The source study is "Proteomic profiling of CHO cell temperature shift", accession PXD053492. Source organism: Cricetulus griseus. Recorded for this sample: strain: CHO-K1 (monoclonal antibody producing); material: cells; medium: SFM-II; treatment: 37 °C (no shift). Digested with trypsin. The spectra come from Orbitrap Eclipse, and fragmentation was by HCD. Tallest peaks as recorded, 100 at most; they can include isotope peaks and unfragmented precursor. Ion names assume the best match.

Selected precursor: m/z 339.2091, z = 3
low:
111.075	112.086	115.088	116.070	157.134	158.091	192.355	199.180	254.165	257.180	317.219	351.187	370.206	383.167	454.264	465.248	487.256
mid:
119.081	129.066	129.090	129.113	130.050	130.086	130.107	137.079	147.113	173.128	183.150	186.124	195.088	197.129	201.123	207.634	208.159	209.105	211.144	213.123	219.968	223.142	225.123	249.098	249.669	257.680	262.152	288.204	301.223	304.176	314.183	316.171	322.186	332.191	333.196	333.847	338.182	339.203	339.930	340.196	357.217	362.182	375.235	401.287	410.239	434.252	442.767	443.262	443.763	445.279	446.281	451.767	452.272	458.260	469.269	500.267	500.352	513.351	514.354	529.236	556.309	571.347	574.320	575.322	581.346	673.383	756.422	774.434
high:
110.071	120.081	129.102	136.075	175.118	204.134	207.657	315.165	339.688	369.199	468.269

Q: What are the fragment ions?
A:
* 147.113 = y1 +K
* 204.134 = y2 +G
* 332.191 = y3 +Q
* 445.279 = y4 +L
* 223.142 = y4++
* 574.320 = y5 +E
* 673.383 = y6 +V
* 774.434 = y7 +T
* 451.767 = y8++ +K
* 571.347 = b5
* 129.102 = y1-H2O
* 130.086 = y1-NH3
* 186.124 = y2-H2O
* 314.183 = y3-H2O
* 315.165 = y3-NH3
* 556.309 = y5-H2O
* 756.422 = y7-H2O
* 442.767 = y8-H2O++
* 443.262 = y8-NH3++
* 458.260 = KTVE internal
* 316.171 = y3-NH3 isotope
* 333.196 = y3 isotope
* 443.763 = y8-NH3++ isotope
* 446.281 = y4 isotope
* 452.272 = y8++ isotope
* 575.322 = y5 isotope

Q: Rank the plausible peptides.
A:
* IKTVELQGK (prob. 99%)

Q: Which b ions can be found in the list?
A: b5.